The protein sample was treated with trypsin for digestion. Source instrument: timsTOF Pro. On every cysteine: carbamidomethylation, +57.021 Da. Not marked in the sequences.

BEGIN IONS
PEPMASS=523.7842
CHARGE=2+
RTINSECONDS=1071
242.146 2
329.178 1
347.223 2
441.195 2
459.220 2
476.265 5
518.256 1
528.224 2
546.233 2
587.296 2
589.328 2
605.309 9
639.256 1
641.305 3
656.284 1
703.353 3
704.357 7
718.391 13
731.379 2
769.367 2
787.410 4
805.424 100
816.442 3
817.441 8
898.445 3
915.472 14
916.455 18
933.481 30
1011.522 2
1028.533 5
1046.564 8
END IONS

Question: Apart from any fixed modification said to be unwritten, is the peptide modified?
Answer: Nope.

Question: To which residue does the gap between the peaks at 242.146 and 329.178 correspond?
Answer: Taking the difference yields 87.032, in agreement with serine (S), residue mass 87.032.

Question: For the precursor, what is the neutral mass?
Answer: Applying (m/z − 1.00728) × 2 yields 1045.554 Da.

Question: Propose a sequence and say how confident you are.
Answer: {"IQSLEESIK": "99%"}

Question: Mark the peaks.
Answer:
- 347.223: y3
- 476.265: y4
- 605.309: y5
- 718.391: y6
- 805.424: y7
- 933.481: y8
- 242.146: b2
- 329.178: b3
- 587.296: y5-H2O
- 787.410: y7-H2O
- 915.472: y8-H2O
- 916.455: y8-NH3
- 769.367: b7-H2O
- 1046.564: precursor

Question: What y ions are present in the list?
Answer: y3, y4, y5, y6, y7 and y8.